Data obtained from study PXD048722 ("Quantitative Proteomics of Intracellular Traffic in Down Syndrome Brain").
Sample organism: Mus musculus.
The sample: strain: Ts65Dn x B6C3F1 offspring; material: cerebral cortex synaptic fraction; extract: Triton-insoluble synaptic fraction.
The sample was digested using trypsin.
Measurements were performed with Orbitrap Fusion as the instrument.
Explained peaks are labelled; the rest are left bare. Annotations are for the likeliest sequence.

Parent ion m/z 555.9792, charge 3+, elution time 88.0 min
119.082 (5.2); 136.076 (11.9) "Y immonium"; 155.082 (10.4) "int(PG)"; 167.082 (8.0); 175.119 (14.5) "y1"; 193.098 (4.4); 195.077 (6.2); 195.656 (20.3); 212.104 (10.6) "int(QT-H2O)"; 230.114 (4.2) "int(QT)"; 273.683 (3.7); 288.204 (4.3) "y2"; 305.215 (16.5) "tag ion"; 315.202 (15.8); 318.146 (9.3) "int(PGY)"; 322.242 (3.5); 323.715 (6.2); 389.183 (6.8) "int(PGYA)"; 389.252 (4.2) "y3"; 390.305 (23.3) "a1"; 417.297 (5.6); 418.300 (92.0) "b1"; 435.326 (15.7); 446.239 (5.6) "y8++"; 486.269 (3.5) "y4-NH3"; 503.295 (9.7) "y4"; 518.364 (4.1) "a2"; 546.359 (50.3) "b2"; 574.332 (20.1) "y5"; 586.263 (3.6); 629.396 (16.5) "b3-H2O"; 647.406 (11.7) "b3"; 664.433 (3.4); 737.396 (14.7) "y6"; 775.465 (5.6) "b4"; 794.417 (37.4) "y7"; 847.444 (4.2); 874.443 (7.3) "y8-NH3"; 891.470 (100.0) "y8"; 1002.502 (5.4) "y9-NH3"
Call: [TMTpro]-IQTQPGYANTLR, almost certain
Modifications: a TMTpro tag on the N-terminus; Precursor error: -0.8 ppm; Protein's organism: Mus musculus; Order not shown by the fragments: none